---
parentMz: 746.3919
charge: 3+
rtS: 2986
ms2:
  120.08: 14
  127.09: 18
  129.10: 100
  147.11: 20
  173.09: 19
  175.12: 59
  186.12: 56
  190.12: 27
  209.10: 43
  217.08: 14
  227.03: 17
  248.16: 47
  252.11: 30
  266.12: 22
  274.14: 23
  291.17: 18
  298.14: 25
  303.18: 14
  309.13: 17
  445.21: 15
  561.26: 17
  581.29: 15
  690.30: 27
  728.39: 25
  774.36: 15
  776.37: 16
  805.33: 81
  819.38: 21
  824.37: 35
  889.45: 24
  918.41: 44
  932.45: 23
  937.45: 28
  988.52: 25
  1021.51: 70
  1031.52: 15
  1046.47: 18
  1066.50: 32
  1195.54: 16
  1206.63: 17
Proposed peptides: unidentified

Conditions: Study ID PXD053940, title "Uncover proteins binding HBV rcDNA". The specimen is from Homo sapiens. The sample: strain: HepG2-NTCP-K7; material: cell extract; time: 5 min; extract: streptavidin bead pull-down, urea elution. Digestion enzyme: trypsin. Fragmentation by HCD; spectra measured on Orbitrap Exploris 480.